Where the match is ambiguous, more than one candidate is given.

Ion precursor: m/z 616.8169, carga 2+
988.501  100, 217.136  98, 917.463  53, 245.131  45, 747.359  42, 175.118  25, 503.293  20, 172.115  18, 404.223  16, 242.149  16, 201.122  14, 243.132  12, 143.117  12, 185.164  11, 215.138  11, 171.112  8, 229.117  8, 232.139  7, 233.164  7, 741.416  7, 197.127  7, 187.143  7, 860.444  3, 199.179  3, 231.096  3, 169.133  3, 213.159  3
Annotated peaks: [(175.118, "y1 +R"), (232.139, "y2 +G"), (404.223, "y4 +TA"), (503.293, "y5 +V"), (747.359, "y7 +ED"), (860.444, "y8 +L"), (917.463, "y9 +G"), (988.501, "y10 +A"), (245.131, "b2 +ML"), (217.136, "a2"), (143.117, "int(GL-CO)"), (171.112, "int(GL)"), (201.122, "int(VT)"), (215.138, "int(LE-CO)"), (242.149, "int(LAG)"), (243.132, "int(LE)")]
Rank 1: MLAGLEDVTAGR (secure)
PTMs: none; Mass error: -3.1 ppm; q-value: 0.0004; Observed mass: 1231.619 Da

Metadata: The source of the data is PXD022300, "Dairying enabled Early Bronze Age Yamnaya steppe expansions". Ancient dental calculus from individuals of the western Eurasian steppe, from the Eneolithic to the Late Bronze Age, was analysed by shotgun palaeoproteomics. The aim was to detect dietary milk proteins and their animal source, and to test whether dairying began at the start of the Early Bronze Age. Each run is one individual's calculus extract. Sample details: organism: Homo sapiens; material: dental calculus (ancient). Enzyme used for proteolysis: trypsin. Note that the instrument was Q Exactive HF.